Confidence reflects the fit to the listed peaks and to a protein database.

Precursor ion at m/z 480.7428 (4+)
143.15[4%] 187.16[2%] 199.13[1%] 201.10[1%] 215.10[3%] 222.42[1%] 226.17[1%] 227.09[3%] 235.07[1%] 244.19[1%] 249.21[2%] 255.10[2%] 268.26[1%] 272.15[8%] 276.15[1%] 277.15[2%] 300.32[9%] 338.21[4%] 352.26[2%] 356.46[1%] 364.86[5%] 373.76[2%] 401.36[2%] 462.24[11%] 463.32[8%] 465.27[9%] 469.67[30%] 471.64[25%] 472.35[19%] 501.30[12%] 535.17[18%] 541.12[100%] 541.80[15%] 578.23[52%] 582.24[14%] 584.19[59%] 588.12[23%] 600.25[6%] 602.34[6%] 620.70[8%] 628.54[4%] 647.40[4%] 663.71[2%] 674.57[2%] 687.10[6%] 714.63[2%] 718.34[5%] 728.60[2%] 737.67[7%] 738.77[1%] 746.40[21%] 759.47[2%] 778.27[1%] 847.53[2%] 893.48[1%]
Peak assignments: {"y2": 338.21, "y3": 501.30, "y4": 600.25, "y5^2": 364.86, "y9^3": 401.36, "y11^2": 687.10, "y12^2": 737.67, "y13^3": 541.12, "y14^3": 584.19, "b2": 300.32, "b7": 847.53, "y4-H2O": 582.24, "y13-H2O^3": 535.17, "y14-H2O^3": 578.23, "a1": 143.15, "a2": 272.15}
Call: (+57.02)-IEFTGNKETDKVYYR, 0.75; alternatively IE(+57.02)FTGNKETDKVYYR, 0.05
Protein: Large ribosomal subunit protein uL13 (rplM, A6QJ60); Protein positions: 63-77; Taxon: Staphylococcus aureus; Measured neutral mass: 1918.942 Da

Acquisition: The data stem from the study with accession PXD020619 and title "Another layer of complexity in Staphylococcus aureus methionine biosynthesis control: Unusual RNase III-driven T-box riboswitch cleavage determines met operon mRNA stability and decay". Material from Staphylococcus aureus subsp. aureus str. Newman was analysed. Peptides were produced with trypsin as the protease. Fragment masses are of low resolution, good to about 0.5 m/z.